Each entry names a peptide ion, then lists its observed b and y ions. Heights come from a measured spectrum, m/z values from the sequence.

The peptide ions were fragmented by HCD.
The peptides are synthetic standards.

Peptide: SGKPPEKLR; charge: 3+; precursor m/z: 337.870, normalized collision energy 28
145.061 / 4.0 [b2]
175.119 / 6.0 [y1]
208.653 / 2.0 [y3²⁺]
273.156 / 2.0 [b3]
288.203 / 12.0 [y2]
321.700 / 10.0 [y5²⁺]
370.227 / 100.0 [y6²⁺]
416.298 / 14.0 [y3]
434.274 / 7.0 [y7²⁺]
462.785 / 14.0 [y8²⁺]
467.261 / 2.0 [b5]
545.341 / 7.0 [y4]
596.304 / 3.0 [b6]
642.393 / 21.0 [y5]
739.446 / 20.0 [y6]

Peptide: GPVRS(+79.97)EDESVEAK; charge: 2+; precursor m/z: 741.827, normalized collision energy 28
147.113 / 67.0 [y1]
218.150 / 94.0 [y2]
347.193 / 43.0 [y3]
410.251 / 14.0 [b4]
533.293 / 20.0 [y5]
577.249 / 19.0 [b5]
615.256 / 18.0 [y10²⁺]
633.256 / 29.0 [b11²⁺]
662.336 / 42.0 [y6]
664.790 / 29.0 [y11²⁺]
713.317 / 13.0 [y12²⁺]
821.319 / 40.0 [b7]
950.362 / 34.0 [b8]
1037.394 / 17.0 [b9]
1136.462 / 26.0 [b10]
1265.505 / 100.0 [b11]
1336.542 / 30.0 [b12]

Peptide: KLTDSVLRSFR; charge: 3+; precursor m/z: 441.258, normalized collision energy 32
175.119 / 6.0 [y1]
242.186 / 1.0 [b2]
409.219 / 4.0 [y3]
432.756 / 42.0 [y7²⁺]
490.270 / 8.0 [y8²⁺]
540.793 / 82.0 [y9²⁺]
597.336 / 100.0 [y10²⁺]

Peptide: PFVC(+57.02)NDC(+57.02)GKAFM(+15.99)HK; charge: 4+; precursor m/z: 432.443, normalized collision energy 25
147.113 / 16.0 [y1]
245.128 / 67.0 [b2]
284.172 / 9.0 [y2]
289.641 / 2.0 [y4²⁺]
325.160 / 15.0 [y5²⁺]
332.158 / 12.0 [y8³⁺]
344.197 / 51.0 [b3]
370.500 / 5.0 [y9³⁺]
389.207 / 5.0 [y6²⁺]
417.718 / 63.0 [y7²⁺]
431.207 / 10.0 [y3]
461.858 / 3.0 [y11³⁺]
494.881 / 5.0 [y12³⁺]
497.733 / 100.0 [y8²⁺]
504.228 / 35.0 [b4]
543.904 / 2.0 [y13³⁺]
555.247 / 48.0 [y9²⁺]
575.244 / 2.0 [b10²⁺]
578.276 / 11.0 [y4]
612.268 / 21.0 [y10²⁺]
618.270 / 7.0 [b5]
649.313 / 28.0 [y5]
692.284 / 21.0 [y11²⁺]
733.297 / 19.0 [b6]
741.818 / 4.0 [y12²⁺]
834.429 / 5.0 [y7]

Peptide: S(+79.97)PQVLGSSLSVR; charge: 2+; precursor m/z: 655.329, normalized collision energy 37
175.119 / 25.0 [y1]
265.058 / 4.0 [b2]
274.187 / 9.0 [y2]
361.219 / 4.0 [y3]
393.117 / 25.0 [b3]
474.303 / 3.0 [y4]
492.185 / 3.0 [b4]
561.336 / 6.0 [y5]
648.367 / 12.0 [y6]
705.389 / 68.0 [y7]
818.473 / 100.0 [y8]
917.541 / 100.0 [y9]
1045.600 / 10.0 [y10]